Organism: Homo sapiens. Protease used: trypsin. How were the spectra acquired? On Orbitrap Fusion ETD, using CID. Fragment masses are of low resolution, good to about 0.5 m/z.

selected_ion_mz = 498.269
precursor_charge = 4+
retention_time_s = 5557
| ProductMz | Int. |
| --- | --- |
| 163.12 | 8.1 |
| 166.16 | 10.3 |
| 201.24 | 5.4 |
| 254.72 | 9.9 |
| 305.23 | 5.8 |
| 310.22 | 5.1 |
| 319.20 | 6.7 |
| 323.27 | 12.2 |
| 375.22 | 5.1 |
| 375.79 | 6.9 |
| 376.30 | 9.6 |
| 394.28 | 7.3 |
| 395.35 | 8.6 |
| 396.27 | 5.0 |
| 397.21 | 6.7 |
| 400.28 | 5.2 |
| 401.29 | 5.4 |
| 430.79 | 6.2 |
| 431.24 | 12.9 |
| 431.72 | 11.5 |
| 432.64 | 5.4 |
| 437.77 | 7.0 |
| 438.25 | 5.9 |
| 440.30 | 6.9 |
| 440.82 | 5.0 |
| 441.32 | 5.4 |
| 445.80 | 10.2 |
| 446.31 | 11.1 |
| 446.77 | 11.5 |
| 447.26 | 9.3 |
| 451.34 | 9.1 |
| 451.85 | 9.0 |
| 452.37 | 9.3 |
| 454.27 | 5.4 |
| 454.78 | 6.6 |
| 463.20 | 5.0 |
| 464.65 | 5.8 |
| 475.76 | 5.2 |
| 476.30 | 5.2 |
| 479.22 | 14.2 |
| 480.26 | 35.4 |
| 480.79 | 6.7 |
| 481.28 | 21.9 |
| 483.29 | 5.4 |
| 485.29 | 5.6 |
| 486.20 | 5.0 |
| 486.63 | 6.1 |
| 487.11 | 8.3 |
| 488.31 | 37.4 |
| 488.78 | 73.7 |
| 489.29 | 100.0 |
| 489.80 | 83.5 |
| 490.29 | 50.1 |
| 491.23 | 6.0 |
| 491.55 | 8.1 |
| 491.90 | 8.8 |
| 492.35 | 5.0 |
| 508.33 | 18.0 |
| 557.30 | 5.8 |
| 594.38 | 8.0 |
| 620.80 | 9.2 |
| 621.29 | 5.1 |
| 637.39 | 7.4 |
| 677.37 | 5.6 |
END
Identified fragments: 451.34: y1 | 508.33: y2 | 254.72: y2(2+) | 637.39: y3 | 376.30: b1 | 489.29: b2 | 620.80: b8(2+)
Putative IDs:
* [+304.2054]-ALEESNYELEGK[+304.2054] | 0.99
Formula: C73[13C]14H140N20[15N]2O30 | Intensity explained: 20% | Backbone bonds with an ion: 6 of 11 | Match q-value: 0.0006 | From protein: Keratin, type I cytoskeletal 10 (KRT10, P13645) | Location: 166-177 | Measured neutral mass: 1989.047 Da | Residues whose order the peaks leave open: E3-E8